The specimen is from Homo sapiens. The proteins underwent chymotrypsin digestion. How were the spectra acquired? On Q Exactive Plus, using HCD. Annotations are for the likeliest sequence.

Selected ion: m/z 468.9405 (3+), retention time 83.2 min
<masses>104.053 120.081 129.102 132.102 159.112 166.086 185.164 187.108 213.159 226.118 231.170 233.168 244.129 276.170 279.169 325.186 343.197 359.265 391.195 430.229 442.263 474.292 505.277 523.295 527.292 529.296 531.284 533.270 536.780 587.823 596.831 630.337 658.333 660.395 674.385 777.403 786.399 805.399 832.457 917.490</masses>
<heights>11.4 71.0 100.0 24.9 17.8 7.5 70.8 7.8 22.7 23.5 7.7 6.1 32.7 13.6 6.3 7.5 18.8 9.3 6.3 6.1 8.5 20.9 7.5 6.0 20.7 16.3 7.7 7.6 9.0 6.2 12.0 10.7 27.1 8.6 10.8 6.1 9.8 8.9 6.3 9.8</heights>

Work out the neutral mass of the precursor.
The expression (m/z − 1.00728) × 3 evaluates to 1403.800 Da.

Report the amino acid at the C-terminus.
It is leucine or isoleucine (L/I).

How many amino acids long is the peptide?
Length: 13 residues.

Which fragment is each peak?
mz,ion
120.081,imm F
132.102,y1+
159.112,internal SV-CO
185.164,a2+
187.108,internal SV
213.159,b2+
231.170,y2+
244.129,internal KD
276.170,internal FK
343.197,internal VDK
359.265,y3+
391.195,internal FKD
430.229,internal SVDK
442.263,internal VDKV
474.292,y4+
523.295,y10++
587.823,b11++
596.831,y11++
660.395,y6+
674.385,b6+
832.457,b8+
917.490,y9+

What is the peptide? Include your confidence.
VLFKDAASVDKVL (confidence 99%)

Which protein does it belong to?
Heterogeneous nuclear ribonucleoprotein D-like (HNRNPDL, O14979), residues 194 to 206.

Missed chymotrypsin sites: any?
The chain stayed uncut after L2 and F3, which makes 2.

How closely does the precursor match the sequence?
Against the calculated m/z of 468.9414, the error is -2.0 ppm.

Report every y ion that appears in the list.
y1, y2, y3, y4, y6, y9, y10 and y11.